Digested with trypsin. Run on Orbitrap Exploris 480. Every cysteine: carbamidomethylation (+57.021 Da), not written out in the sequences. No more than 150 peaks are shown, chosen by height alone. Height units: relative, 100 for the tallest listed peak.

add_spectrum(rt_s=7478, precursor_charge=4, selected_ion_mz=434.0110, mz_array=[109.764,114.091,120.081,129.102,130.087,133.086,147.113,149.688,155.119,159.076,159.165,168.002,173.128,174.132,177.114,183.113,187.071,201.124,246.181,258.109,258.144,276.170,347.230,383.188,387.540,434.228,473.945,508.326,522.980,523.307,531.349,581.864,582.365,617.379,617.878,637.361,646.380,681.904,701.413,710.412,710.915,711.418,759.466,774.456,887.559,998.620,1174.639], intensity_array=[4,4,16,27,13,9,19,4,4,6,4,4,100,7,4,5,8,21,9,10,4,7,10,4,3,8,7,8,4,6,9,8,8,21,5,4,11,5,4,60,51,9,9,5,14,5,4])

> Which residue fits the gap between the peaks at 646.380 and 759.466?
The interval measures 113.086 and matches leucine or isoleucine (L/I), residue mass 113.084.

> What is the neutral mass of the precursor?
1732.015 Da [(m/z − 1.00728) × 4].

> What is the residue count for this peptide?
Length: 16 residues.

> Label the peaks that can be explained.
147.113 is y1 +K, 246.181 is y2 +V, 347.230 is y3 +T, 531.349 is y5 +AI, 646.380 is y6 +D, 759.466 is y7 +I, 887.559 is y8 +K, 508.326 is y9^2 +K, 581.864 is y10^2 +F, 617.379 is y11^2 +A, 681.904 is y12^2 +E, 710.412 is y13^2 +G, 473.945 is y13^3, 201.124 is b2 +LS, 637.361 is b12^2, 129.102 is y1-18, 130.087 is y1-17, 998.620 is y9-17, 701.413 is y13-18^2, 183.113 is b2-18, 173.128 is a2, 159.076 is int(GE-28), 187.071 is int(GE), 258.109 is int(GEA), 258.144 is int(SLG), 276.170 is int(FK), 120.081 is imm. F, 174.132 is a2 isotope, 582.365 is y10^2 isotope, 617.878 is y11^2 isotope, 710.915 is y13^2 isotope, 711.418 is y13^2 2nd isotope

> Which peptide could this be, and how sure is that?
LSLGEAFKKIDAITVK (prob. 0.99)

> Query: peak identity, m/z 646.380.
For m/z 646.380, the assignment is y6: the last 6 residues (DAITVK), charge 1+.

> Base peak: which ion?
Peak at m/z 173.128, assigned a2: the first 2 residues (LS), charge 1+, minus CO.

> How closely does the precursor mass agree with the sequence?
With a calculated m/z of 434.0106, the error comes to +0.8 ppm.